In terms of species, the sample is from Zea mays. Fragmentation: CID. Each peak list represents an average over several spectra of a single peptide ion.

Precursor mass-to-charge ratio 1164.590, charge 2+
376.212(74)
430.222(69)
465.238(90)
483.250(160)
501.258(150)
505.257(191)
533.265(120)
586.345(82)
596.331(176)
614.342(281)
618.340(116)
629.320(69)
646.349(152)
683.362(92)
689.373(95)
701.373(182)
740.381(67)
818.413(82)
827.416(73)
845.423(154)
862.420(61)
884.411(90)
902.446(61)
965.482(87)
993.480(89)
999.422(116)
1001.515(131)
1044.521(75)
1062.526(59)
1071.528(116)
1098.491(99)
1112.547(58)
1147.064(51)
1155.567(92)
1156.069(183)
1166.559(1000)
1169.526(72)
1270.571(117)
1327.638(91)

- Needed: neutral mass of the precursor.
  Subtract 1.00728 from the m/z and multiply the result by 2: 2327.165 Da.

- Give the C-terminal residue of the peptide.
  Lysine (K)

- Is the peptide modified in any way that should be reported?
  The answer is no.

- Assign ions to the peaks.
  y4	376.212
y5	505.257
y6	618.340
y7	689.373
y8	818.413
y9	965.482
y10	1112.547
y12	1327.638
y20^2+	993.480
y22^2+	1071.528
b5	430.222
b6	501.258
b7	614.342
b8	701.373
b10	845.423
b11	902.446
b12	1001.515
y22-H2O^2+	1062.526
b6-H2O	483.250
b7-H2O	596.331
b8-H2O	683.362
b9-H2O	740.381
b10-H2O	827.416
a7	586.345
precursor-H2O^2+	1155.567
precursor-NH3^2+	1156.069

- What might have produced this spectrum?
  SVGVSAISGSGVNTFFEAIEASAK [0.99]

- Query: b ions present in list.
  b5, b6, b7, b8, b10, b11 and b12.